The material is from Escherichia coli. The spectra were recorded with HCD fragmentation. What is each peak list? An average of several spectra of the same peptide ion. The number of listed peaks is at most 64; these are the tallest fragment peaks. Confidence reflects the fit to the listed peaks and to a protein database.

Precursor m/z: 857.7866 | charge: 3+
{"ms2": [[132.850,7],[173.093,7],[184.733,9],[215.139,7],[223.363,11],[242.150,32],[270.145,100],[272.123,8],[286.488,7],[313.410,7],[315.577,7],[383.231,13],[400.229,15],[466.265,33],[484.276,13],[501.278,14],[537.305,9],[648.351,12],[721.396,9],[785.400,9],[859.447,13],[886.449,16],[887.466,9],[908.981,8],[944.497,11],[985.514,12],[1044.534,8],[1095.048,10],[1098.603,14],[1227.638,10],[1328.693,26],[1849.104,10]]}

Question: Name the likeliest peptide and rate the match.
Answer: [+27.9949]-QILTAEAVEFLTELVTHFTPQR
Certainty: almost certain, 99%

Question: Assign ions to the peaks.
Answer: {"400.229": "y3+", "501.278": "y4+", "648.351": "y5+", "785.400": "y6+", "886.449": "y7+", "985.514": "y8+", "1098.603": "y9+", "1227.638": "y10+", "1328.693": "y11+", "721.396": "y12++", "859.447": "y14++", "908.981": "y15++", "944.497": "y16++", "1044.534": "y18++", "1095.048": "y19++", "270.145": "b2+", "383.231": "b3+", "484.276": "b4+", "466.265": "b4-H2O+", "537.305": "b5-H2O+", "242.150": "a2+", "173.093": "internal-TA", "215.139": "internal-LT", "272.123": "internal-AEA", "887.466": "y7+ isotope"}